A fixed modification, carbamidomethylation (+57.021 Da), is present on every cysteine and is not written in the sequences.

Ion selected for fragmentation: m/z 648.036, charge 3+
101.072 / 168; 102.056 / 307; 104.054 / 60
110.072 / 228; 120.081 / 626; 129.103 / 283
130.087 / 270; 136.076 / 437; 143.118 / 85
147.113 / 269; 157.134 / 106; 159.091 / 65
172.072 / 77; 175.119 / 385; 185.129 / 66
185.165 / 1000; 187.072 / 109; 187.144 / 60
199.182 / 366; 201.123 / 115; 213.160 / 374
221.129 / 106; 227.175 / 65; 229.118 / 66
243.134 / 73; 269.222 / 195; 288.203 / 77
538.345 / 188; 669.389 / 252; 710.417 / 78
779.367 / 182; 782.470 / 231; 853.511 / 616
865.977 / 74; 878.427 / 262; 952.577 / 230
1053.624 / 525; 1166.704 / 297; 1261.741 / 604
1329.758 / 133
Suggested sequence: VLGNTQYLTVAIMHIIR
Est. probability: 99%
Other possibilities: n/a
Modifications: none | Calculated monoisotopic mass: 1941.0870 Da | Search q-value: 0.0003
Assigned peaks:
mz,ion
185.165,a2
853.511,y7
1053.624,y9
136.076,Y immonium
175.119,y1
213.160,b2
199.182,internal-II-CO
1166.704,y10
669.389,y5
782.470,y6
952.577,y8
110.072,H immonium
538.345,y4
101.072,Q immonium
1329.758,y11
201.123,internal-TV
157.134,internal-AI-CO
288.203,y2
172.072,internal-GN
185.129,internal-AI
227.175,internal-II
104.054,M immonium

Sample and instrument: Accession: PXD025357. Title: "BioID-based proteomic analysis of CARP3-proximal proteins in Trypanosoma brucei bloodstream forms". The sample was prepared from Trypanosoma brucei. The sample: material: cells; time: bloodstream form. For digestion, trypsin was used. Run on Q Exactive. Where isotope peaks gave a fragment's charge, it was converted to its singly charged m/z.